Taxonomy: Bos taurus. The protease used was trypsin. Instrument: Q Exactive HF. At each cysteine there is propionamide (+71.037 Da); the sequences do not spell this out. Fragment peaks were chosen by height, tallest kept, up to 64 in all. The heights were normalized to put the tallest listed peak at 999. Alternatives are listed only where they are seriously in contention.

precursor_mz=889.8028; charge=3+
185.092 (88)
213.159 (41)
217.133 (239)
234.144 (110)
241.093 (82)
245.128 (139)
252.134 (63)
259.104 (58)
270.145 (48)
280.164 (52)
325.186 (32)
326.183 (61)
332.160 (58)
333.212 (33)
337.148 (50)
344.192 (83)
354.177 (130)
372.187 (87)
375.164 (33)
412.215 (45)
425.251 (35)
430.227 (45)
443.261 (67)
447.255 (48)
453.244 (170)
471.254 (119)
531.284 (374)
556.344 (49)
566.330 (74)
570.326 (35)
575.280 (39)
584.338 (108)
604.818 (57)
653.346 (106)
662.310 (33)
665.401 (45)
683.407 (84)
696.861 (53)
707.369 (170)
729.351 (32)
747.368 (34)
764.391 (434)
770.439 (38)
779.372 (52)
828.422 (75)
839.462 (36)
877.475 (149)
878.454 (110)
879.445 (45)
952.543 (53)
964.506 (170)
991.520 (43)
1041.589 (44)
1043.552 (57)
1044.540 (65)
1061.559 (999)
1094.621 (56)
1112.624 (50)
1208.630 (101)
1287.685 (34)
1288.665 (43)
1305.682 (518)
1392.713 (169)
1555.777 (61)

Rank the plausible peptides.
GGGSIVIVSSIAAYSPFPSLGPYNVSK [99%]

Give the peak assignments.
185.092 (int(SP)) | 213.159 (int(IV)) | 217.133 (int(PF-CO)) | 234.144 (y2) | 241.093 (b4-H2O) | 245.128 (int(PF)) | 259.104 (b4) | 332.160 (int(SPF)) | 333.212 (y3) | 344.192 (a5) | 354.177 (b5-H2O) | 372.187 (b5) | 375.164 (int(PYN)) | 430.227 (y4-NH3) | 443.261 (a6) | 447.255 (y4) | 453.244 (b6-H2O) | 471.254 (b6) | 531.284 (y10(2+)) | 556.344 (a7) | 566.330 (b7-H2O) | 584.338 (b7) | 604.818 (y11(2+)) | 653.346 (y12(2+)) | 665.401 (b8-H2O) | 683.407 (b8) | 696.861 (y13(2+)) | 707.369 (y6) | 747.368 (y7-NH3) | 764.391 (y7) | 770.439 (b9) | 839.462 (b10-H2O) | 877.475 (y8) | 952.543 (b11-H2O) | 964.506 (y9) | 1041.589 (b12) | 1043.552 (y10-H2O) | 1044.540 (y10-NH3) | 1061.559 (y10) | 1094.621 (b13-H2O) | 1112.624 (b13) | 1208.630 (y11) | 1288.665 (y12-NH3) | 1305.682 (y12) | 1392.713 (y13) | 1555.777 (y14)

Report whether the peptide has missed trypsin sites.
Missed sites: 0.

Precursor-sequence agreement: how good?
That is an error of -3.4 ppm, since the calculated m/z is 889.8058.

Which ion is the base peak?
The annotation at m/z 1061.559 is y10, which stands for the last 10 residues (PSLGPYNVSK), charge 1+.

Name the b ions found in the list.
b4, b5, b6, b7, b8, b9, b12 and b13.